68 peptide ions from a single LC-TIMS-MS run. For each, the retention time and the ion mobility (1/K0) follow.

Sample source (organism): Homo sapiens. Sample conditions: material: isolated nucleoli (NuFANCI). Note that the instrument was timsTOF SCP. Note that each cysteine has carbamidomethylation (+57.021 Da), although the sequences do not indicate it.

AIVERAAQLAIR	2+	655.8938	29.6	1.009
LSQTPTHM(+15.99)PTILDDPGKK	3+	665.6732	21.5	0.943
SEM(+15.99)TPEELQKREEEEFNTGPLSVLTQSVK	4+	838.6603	48.0	1.037
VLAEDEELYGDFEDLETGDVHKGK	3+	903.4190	42.7	1.075
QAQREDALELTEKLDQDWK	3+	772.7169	39.6	1.018
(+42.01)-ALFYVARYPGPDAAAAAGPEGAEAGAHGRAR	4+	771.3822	43.1	1.054
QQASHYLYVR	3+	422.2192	20.4	0.781
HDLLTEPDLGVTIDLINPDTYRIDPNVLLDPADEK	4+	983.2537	62.0	1.144
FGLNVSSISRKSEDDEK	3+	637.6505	27.4	0.904
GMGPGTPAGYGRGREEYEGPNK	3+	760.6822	18.0	0.910
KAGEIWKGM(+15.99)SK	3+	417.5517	12.9	0.761
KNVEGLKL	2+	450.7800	22.4	0.791
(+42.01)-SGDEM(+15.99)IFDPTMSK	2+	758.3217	37.9	1.019
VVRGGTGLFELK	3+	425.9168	32.6	0.762
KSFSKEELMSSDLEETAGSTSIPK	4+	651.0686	33.2	0.895
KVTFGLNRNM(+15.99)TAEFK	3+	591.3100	32.6	0.865
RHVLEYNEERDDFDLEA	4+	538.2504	31.4	0.833
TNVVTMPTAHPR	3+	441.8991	21.0	0.723
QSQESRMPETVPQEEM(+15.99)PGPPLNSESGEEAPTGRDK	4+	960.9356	26.9	0.913
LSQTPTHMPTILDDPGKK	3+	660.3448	29.7	0.933
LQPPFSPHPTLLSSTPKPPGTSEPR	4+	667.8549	37.5	0.984
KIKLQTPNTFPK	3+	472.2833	24.9	0.793
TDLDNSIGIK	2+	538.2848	27.3	0.855
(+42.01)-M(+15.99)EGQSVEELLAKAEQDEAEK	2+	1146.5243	47.5	1.286
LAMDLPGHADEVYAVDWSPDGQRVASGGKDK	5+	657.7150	40.2	0.934
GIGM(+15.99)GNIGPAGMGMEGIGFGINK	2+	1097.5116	48.0	1.229
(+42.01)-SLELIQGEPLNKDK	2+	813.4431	28.9	1.075
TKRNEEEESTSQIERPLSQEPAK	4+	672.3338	18.7	0.941
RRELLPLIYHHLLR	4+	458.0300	36.7	0.797
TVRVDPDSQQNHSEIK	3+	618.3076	14.1	0.876
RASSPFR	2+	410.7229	12.0	0.752
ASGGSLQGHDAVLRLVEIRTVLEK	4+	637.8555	44.2	0.850
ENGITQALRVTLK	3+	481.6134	37.4	0.777
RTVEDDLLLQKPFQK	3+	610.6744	34.8	0.883
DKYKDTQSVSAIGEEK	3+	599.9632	16.2	0.840
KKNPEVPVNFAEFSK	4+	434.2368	32.6	0.785
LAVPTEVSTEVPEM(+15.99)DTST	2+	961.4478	37.4	1.143
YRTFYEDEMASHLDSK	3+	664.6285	29.6	0.923
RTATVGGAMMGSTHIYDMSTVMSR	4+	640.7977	38.2	0.916
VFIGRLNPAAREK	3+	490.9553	23.5	0.774
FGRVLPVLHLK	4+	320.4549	35.8	0.660
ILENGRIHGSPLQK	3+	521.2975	20.0	0.800
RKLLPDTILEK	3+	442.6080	30.0	0.793
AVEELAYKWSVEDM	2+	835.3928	45.1	1.057
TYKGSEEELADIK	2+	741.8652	22.4	0.977
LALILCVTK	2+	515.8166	43.3	0.840
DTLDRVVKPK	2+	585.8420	34.4	0.924
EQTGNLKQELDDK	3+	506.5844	17.8	0.751
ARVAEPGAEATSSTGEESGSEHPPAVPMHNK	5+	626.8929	19.4	0.931
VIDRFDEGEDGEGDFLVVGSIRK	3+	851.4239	40.2	1.066
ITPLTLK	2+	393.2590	28.5	0.734
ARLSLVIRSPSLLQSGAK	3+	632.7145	37.6	0.869
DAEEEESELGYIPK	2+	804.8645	33.1	1.030
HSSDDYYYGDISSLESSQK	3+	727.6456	32.7	0.965
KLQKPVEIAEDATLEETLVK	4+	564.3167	39.0	0.886
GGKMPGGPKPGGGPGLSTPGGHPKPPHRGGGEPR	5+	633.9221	14.5	0.913
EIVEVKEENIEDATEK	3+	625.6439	26.9	0.849
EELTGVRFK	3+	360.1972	23.5	0.709
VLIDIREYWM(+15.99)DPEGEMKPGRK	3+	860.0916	42.1	0.975
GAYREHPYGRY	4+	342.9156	12.6	0.675
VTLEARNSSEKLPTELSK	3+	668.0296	25.7	0.940
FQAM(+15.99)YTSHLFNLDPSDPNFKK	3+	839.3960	40.1	1.044
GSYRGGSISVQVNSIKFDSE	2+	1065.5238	36.1	1.217
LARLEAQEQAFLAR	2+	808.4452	32.9	1.077
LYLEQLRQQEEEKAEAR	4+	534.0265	28.2	0.832
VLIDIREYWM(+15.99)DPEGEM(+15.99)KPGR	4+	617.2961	42.6	0.889
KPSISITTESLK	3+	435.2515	26.8	0.738
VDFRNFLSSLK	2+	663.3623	49.6	1.000